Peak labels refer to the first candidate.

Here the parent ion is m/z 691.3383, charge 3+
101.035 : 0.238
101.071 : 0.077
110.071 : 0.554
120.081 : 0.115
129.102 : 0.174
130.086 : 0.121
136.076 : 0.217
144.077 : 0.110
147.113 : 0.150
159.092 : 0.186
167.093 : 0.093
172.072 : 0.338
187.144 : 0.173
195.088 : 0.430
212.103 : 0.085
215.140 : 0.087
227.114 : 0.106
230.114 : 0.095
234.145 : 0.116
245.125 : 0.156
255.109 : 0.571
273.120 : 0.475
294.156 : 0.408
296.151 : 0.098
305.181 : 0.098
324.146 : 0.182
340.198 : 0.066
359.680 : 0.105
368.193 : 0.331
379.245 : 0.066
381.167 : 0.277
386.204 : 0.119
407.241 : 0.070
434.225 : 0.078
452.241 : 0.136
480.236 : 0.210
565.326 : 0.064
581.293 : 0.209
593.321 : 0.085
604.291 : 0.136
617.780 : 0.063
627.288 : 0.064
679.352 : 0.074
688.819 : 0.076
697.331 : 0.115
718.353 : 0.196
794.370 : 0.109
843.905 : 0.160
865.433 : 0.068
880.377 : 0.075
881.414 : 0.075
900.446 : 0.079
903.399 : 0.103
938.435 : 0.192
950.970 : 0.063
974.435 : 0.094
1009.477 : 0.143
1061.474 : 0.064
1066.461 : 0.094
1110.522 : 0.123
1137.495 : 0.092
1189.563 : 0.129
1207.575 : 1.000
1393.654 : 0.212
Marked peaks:
101.035 → b1
110.071 → imm. H
120.081 → imm. F
129.102 → y1-H2O
130.086 → y1-NH3
136.076 → imm. Y
144.077 → a2
147.113 → y1
159.092 → imm. W
167.093 → internal GH-CO
172.072 → b2
187.144 → internal TI-CO
195.088 → internal GH
212.103 → internal TAG-H2O
215.140 → internal TI
230.114 → internal TAG
234.145 → y2
245.125 → a3
255.109 → b3-H2O
273.120 → b3
294.156 → internal VGH
296.151 → internal HW-CO
305.181 → y3
324.146 → internal HW
359.680 → y6^2
368.193 → b4-H2O
381.167 → internal GHW
386.204 → b4
407.241 → internal IVGH
434.225 → y4
480.236 → internal VGHW
581.293 → y5
604.291 → y11^2
627.288 → internal PTAGYH
679.352 → b7
688.819 → y12-NH3^2
697.331 → y12^2
718.353 → y6
794.370 → y14^2
843.905 → y15^2
865.433 → b8
881.414 → y7
900.446 → y16^2
938.435 → y8
950.970 → y17^2
1009.477 → y9
1110.522 → y10
1189.563 → y11-H2O
1207.575 → y11
1393.654 → y12
Likeliest peptide: (carb)-GATIVGHWPTAGYHFEASK, 90%
Monoisotopic mass: 2070.9912 Da; Precursor mass error: +0.9 ppm; Explained intensity: 89%; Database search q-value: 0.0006; Observed mass: 2070.993 Da

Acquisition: The protease here was trypsin. The data were collected using HCD fragmentation.